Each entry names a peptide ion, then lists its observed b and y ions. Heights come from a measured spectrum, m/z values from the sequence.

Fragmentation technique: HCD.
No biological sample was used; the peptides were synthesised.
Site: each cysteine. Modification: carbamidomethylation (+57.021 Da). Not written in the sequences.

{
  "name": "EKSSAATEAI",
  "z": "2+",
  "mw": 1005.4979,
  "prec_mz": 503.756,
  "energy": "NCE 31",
  "masses": [132.102,203.139,258.145,402.690,438.209,574.283,675.331,804.373,875.411],
  "heights": [1000,800,40,140,50,130,130,600,480],
  "annotation": ["y1","y2","b2","b8^2","b9^2","b6","b7","b8","b9"]
}

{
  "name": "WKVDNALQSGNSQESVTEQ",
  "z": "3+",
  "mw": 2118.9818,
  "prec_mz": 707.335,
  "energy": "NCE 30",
  "masses": [147.076,276.119,315.182,357.682,377.167,414.250,478.253,529.277,563.267,607.302,643.320,650.818,692.310,714.357,714.847,779.368,822.884,827.441,955.500,1042.532,1099.553,1213.596,1300.628,1428.687],
  "heights": [1000,110,70,30,120,30,10,40,10,10,40,30,10,150,10,30,40,140,100,20,10,30,10,20],
  "annotation": ["y1","y2","b2","b6^2","y3","b3","b8^2","b4","y5","b11^2","b5","b12^2","y6","b6","b13^2","b14^2","b15^2","b7","b8","b9","b10","b11","b12","b13"]
}

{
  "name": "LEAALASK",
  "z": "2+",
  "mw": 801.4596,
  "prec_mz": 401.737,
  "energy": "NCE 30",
  "masses": [147.113,234.145,243.134,305.182,314.171,385.208,418.266,489.303,560.340,689.383],
  "heights": [80,330,410,330,50,60,190,180,1000,530],
  "annotation": ["y1","y2","b2","y3","b3","b4","y4","y5","y6","y7"]
}